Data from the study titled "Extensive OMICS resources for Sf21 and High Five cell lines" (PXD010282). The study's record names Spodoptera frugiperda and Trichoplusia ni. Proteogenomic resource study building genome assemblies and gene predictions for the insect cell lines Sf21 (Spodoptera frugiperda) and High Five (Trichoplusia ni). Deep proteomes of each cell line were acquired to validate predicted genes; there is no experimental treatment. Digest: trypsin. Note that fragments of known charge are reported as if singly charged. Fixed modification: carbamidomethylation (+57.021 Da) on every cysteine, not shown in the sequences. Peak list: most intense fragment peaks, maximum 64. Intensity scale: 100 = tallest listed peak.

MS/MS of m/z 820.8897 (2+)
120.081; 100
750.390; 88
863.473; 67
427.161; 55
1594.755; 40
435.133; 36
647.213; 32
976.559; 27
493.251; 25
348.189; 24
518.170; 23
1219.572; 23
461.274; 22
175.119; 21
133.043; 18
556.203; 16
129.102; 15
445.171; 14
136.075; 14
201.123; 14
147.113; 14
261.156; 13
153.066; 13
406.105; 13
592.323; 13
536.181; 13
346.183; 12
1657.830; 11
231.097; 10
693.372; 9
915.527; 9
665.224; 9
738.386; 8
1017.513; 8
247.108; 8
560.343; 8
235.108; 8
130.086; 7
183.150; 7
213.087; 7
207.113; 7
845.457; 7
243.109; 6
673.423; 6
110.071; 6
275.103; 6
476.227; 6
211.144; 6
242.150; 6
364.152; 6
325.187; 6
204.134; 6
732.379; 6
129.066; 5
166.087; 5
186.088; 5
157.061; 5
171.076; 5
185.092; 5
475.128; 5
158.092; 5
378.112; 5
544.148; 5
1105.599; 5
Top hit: (pyro)-QYCTEILGTVFGNR
Assignment confidence: 0.99
Molecular formula: C72H109N19O23S; Error: -1.0 ppm; Bonds covered: 11 of 13; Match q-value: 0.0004; Measured neutral mass: 1639.765 Da
Ions assigned:
120.081; 100 = imm(F)
750.390; 88 = y7
863.473; 67 = y8
427.161; 55 = n/a
1594.755; 40 = n/a
435.133; 36 = b3
647.213; 32 = b5-H2O
976.559; 27 = y9
493.251; 25 = y4
348.189; 24 = n/a
518.170; 23 = b4-H2O
1219.572; 23 = n/a
461.274; 22 = n/a
175.119; 21 = y1
133.043; 18 = imm(C(cam))
556.203; 16 = n/a
129.102; 15 = n/a
445.171; 14 = n/a
136.075; 14 = imm(Y)
201.123; 14 = internal-TV
147.113; 14 = n/a
261.156; 13 = n/a
153.066; 13 = n/a
406.105; 13 = n/a
592.323; 13 = y5
536.181; 13 = b4
346.183; 12 = y3
1657.830; 11 = n/a
231.097; 10 = internal-TE
693.372; 9 = y6
915.527; 9 = n/a
665.224; 9 = b5
738.386; 8 = n/a
1017.513; 8 = n/a
247.108; 8 = a2
560.343; 8 = n/a
235.108; 8 = n/a
130.086; 7 = n/a
183.150; 7 = n/a
213.087; 7 = internal-TE-H2O
207.113; 7 = n/a
845.457; 7 = y8-H2O
243.109; 6 = n/a
673.423; 6 = n/a
110.071; 6 = n/a
275.103; 6 = b2
476.227; 6 = y4-NH3
211.144; 6 = n/a
242.150; 6 = n/a
364.152; 6 = n/a
325.187; 6 = n/a
204.134; 6 = n/a
732.379; 6 = y7-H2O
129.066; 5 = n/a
166.087; 5 = n/a
186.088; 5 = n/a
157.061; 5 = n/a
171.076; 5 = n/a
185.092; 5 = n/a
475.128; 5 = n/a
158.092; 5 = y1-NH3
378.112; 5 = n/a
544.148; 5 = n/a
1105.599; 5 = y10